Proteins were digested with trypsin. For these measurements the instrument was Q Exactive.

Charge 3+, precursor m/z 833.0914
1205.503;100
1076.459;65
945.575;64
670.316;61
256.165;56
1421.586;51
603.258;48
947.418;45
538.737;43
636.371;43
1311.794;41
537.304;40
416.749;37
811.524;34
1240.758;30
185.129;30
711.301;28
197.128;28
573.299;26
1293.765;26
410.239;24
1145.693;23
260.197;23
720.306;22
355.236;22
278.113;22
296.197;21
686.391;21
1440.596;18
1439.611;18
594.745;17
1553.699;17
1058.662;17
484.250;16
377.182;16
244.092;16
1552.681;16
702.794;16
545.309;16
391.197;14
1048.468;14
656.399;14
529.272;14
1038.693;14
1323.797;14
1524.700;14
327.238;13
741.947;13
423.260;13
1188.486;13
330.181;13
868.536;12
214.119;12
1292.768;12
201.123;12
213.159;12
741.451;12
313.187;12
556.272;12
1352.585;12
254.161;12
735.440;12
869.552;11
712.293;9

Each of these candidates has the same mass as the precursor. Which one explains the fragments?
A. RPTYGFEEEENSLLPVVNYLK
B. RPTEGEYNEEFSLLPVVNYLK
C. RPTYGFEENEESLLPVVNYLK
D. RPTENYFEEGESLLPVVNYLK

Answer: B

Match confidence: firm
Marked peaks: 260.20 -> y2 | 423.26 -> y3 | 537.30 -> y4 | 636.37 -> y5 | 735.44 -> y6 | 416.75 -> y7^2 | 945.58 -> y8 | 1058.66 -> y9 | 1145.69 -> y10 | 1292.77 -> y11 | 254.16 -> b2 | 484.25 -> b4 | 670.32 -> b6 | 947.42 -> b8 | 1076.46 -> b9 | 538.74 -> b9^2 | 1205.50 -> b10 | 603.26 -> b10^2 | 1352.59 -> b11 | 1439.61 -> b12 | 720.31 -> b12^2 | 1552.68 -> b13 | 1188.49 -> b10-NH3 | 594.75 -> b10-NH3^2 | 1421.59 -> b12-H2O | 711.30 -> b12-H2O^2 | 1048.47 -> a9 | 1524.70 -> a13 | 197.13 -> internal-PV | 201.12 -> internal-SL | 214.12 -> internal-VN | 244.09 -> internal-NE | 278.11 -> internal-YN | 296.20 -> internal-PVV | 313.19 -> internal-VVN | 377.18 -> internal-VNY | 391.20 -> internal-NYL | 410.24 -> internal-PVVN | 573.30 -> internal-PVVNY | 686.39 -> internal-PVVNYL